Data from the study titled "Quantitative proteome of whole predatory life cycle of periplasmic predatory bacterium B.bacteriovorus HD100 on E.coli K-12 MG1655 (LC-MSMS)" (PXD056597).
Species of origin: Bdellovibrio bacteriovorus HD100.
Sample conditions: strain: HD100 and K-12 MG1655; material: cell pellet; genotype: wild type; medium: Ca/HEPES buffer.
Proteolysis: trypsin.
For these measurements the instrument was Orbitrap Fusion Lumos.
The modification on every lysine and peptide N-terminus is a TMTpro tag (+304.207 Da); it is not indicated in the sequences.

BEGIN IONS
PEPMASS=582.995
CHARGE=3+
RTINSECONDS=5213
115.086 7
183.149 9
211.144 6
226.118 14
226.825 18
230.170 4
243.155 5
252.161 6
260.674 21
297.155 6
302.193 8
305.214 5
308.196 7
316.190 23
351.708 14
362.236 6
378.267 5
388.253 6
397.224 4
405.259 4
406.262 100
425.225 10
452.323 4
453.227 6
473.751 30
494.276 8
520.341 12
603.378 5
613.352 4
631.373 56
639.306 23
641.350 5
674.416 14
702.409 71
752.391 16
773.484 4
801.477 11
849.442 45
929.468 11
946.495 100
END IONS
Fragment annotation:
- internal PI-CO, 183.149
- internal PI, 211.144
- internal PQ, 226.118
- internal PQA, 297.155
- intact tag, 305.214
- internal PPI, 308.196
- a1, 378.267
- internal PIW, 397.224
- b1, 406.262
- y6++, 425.225
- y3, 453.227
- y7++, 473.751
- internal PPIW, 494.276
- a3, 603.378
- b3, 631.373
- y4, 639.306
- a4, 674.416
- b4, 702.409
- y5, 752.391
- a5, 773.484
- b5, 801.477
- y6, 849.442
- y7-NH3, 929.468
- y7, 946.495
Assignment: TPQAVPPIWFMR
Confidence: confident, 99%
PTMs: only the fixed ones
Formula: C77[13C]7H128N18[15N]2O18S
Intensity explained: 79%
Backbone bonds with an ion: 8 of 11
Protein match: uroporphyrinogen decarboxylase (hemE, Q6MHT6)
Protein positions: 12-23
Observed mass: 1745.963 Da